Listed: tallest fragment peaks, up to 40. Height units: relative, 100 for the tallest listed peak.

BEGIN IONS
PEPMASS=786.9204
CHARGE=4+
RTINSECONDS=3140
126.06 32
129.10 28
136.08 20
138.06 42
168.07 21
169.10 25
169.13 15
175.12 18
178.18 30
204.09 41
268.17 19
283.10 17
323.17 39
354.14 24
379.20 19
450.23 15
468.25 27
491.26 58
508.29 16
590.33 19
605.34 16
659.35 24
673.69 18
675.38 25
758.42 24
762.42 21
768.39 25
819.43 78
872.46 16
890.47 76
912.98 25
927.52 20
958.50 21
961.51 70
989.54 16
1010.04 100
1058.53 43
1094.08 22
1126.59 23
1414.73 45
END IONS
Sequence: EAPVAPAPGPAPAPPPGQKPAGEAVAGSGSGVLSR (90%)
Calculated mass: 3143.6364 Da
Error: +5.1 ppm
Explained intensity: 66%
Protein match: Protein bassoon (Bsn, O88737)
Species: Mus musculus
Annotation: y22++ = 1010.04, y9 = 819.43, y10 = 890.47, y21++ = 961.51, PAPGPA internal = 491.26, y16 = 1414.73, PAPG internal = 323.17, b5 = 468.25, y20++ = 912.98, y7 = 675.38, AP internal = 169.10, b13 = 1126.59, y24++ = 1094.08, y8 = 762.42, b11 = 958.50, b4-H2O = 379.20, APV internal = 268.17, y22+++ = 673.69, y1 = 175.12, y10-H2O = 872.46, PPPGQK internal = 605.34, y11 = 989.54, PPGQK internal = 508.29, b5-H2O = 450.23

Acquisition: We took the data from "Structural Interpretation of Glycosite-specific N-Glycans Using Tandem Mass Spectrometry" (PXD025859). Experimental condition: organism: Mus musculus; material: brain; treatment: hexosaminidase. Proteins were proteolysed with trypsin. Acquired on Orbitrap Fusion Lumos with HCD.